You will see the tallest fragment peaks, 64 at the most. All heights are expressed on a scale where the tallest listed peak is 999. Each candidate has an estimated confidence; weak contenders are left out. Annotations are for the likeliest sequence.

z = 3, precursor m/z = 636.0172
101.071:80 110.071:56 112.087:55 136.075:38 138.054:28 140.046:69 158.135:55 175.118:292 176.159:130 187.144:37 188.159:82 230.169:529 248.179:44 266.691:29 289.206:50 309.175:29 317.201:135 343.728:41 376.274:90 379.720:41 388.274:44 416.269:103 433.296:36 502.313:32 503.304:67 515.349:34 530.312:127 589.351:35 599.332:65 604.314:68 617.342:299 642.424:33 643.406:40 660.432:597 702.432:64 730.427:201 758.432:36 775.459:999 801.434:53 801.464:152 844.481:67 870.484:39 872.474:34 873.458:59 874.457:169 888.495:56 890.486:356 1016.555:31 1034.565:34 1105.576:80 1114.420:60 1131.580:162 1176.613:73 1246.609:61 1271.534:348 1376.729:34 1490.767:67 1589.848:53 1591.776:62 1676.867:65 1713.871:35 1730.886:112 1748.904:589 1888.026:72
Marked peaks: 175.118 y1, 266.691 y2 2+, 660.432 y3, 775.459 y4, 890.486 y5, 1105.576 y7, 1176.613 y8, 1376.729 y10, 1490.767 y11, 1589.848 y12, 317.201 b1, 416.269 b2, 530.312 b3, 617.342 b4, 730.427 b5, 801.464 b6, 888.495 b7, 1016.555 b8, 1131.580 b9, 1246.609 b10, 515.349 y2-NH3, 642.424 y3-H2O, 643.406 y3-NH3, 758.432 y4-NH3, 379.720 y4-NH3 2+, 872.474 y5-H2O, 873.458 y5-NH3, 599.332 b4-H2O, 870.484 b7-H2O, 289.206 a1, 388.274 a2, 502.313 a3, 589.351 a4, 702.432 a5, 101.071 Imm-Q, 112.087 Imm-R-NH3, 230.169 cleaved tag
Best match: [+229.1629]-SVNSLASQN[+0.9840]DQK[+229.1629]R, high
PTMs: a TMT 6/10/11-plex tag on the N-terminus, deamidation on N9 and a TMT 6/10/11-plex tag on K12 | Error: -1.2 ppm | Explained intensity: 67% | Bond coverage: 12 of 12 | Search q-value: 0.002 | Order not fixed by the main ion series: none

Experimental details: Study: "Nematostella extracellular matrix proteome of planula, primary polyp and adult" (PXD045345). The specimen is from Nematostella vectensis. Sample conditions: material: decellularized mesoglea (extracellular matrix). Proteins were digested with trypsin. Acquired on Q Exactive.